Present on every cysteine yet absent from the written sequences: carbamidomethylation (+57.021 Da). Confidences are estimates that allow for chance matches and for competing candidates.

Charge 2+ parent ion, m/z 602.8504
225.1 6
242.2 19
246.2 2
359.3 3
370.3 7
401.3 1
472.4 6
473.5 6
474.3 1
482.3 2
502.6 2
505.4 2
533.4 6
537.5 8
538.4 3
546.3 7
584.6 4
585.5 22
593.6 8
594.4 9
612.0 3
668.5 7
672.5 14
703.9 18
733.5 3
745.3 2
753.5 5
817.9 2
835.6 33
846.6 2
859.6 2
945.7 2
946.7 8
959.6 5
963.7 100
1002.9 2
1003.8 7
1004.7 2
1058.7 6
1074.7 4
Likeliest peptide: LQQYAELLVK [confident]
Molecular formula: C56H93N13O16
Theoretical neutral mass: 1203.6863 Da
Matched intensity: 72%
Bonds covered: 8 of 9
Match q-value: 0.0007
Source protein: Aminopeptidase PepS (pepS, A0A0H3K9D2)
Location: 11-20
Organism: Staphylococcus aureus
Observed mass: 1203.686 Da
Order taken from the database: A5-E6
Explained peaks:
246.2 y2
359.3 y3
472.4 y4
672.5 y6
835.6 y7
963.7 y8
546.3 y9++
242.2 b2
370.3 b3
533.4 b4
733.5 b6
846.6 b7
959.6 b8
1058.7 b9
584.6 y5-NH3
946.7 y8-NH3
473.5 y8-H2O++
1074.7 y9-NH3
537.5 y9-H2O++
225.1 b2-NH3
505.4 a4

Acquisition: Sample: Staphylococcus aureus subsp. aureus str. Newman. Conditions of this sample: strain: Newman; material: cells; medium: chemically defined medium without methionine; treatment: methionine addition after methionine deprivation; dose: 10 mM methionine. Digestion of the proteins employed trypsin. Fragments were measured at unit resolution, so match them within 0.5 m/z.